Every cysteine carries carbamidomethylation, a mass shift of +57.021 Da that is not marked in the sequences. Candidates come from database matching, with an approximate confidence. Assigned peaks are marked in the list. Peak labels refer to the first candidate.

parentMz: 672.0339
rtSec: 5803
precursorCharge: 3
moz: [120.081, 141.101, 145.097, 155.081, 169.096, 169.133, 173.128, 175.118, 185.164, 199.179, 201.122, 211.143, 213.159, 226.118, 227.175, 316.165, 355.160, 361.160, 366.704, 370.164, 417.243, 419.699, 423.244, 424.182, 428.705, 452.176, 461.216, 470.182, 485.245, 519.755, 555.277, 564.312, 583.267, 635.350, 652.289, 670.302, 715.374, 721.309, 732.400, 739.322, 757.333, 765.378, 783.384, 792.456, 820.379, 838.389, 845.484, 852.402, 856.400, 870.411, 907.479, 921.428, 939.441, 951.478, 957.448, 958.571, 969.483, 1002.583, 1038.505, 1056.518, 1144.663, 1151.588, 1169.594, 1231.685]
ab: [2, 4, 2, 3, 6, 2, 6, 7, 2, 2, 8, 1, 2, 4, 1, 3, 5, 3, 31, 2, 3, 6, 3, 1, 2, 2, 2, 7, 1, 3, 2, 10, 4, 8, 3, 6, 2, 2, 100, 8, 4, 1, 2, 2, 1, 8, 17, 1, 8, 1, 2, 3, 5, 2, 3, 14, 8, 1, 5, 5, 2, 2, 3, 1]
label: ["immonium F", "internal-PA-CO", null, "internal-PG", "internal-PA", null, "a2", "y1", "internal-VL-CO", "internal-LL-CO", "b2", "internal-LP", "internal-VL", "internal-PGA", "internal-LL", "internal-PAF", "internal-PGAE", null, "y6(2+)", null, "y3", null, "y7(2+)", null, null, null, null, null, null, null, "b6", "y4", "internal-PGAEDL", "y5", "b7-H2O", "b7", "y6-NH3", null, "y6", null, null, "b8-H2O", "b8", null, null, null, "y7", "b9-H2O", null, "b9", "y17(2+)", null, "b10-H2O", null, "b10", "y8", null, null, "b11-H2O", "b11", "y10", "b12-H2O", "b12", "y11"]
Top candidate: LSPGAEDLSSVLLPAFIER
Certainty: confident
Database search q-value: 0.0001; Precursor neutral mass: 2013.080 Da

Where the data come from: Organism(s): Marchantia polymorpha. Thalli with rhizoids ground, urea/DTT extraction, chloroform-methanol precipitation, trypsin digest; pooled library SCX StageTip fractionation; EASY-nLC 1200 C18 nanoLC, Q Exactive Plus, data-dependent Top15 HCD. Sample details: run type: fraction series; material: thallus with rhizoids; pooled conditions: Tak-1, Tak-2, Mpfer-1, Mpmri-1; extract: strong cation exchange fractionation; fraction: SCX fraction 7. The protease used was trypsin. Instrument: Q Exactive Plus, HCD.